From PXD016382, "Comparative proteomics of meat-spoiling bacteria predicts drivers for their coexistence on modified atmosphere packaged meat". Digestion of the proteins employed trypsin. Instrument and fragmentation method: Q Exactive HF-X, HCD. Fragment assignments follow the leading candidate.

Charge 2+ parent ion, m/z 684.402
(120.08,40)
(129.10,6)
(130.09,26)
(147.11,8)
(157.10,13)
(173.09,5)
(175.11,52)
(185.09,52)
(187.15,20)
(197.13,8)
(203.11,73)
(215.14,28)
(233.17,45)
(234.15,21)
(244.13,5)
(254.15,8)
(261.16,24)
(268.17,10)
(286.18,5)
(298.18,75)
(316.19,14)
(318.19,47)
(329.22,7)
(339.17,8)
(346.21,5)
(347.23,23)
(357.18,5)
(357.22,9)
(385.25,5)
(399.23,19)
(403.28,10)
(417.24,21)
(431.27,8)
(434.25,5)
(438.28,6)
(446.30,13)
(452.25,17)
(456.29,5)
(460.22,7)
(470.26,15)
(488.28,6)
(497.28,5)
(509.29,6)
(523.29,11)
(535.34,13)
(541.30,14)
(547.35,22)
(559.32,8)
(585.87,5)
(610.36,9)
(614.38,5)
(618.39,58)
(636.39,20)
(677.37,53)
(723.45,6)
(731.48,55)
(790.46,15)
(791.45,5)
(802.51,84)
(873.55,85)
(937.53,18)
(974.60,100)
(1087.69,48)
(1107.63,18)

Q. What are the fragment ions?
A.
120.08  Imm-F
129.10  y1-18
130.09  y1-17
147.11  y1
233.17  a2
261.16  b2
318.19  b3
346.21  y3
403.28  a4
431.27  b4
460.22  int(PAYQ)
677.37  y6
790.46  y7
937.53  y8
1107.63  y10

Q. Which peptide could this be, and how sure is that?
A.
- FLGLFLPAYQAK [99%]

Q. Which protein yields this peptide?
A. DNA topoisomerase (MX635_06840, A0AAW8RD07, Carnobacterium divergens), residues 392 to 403 (other genes whose proteins hold it: 1).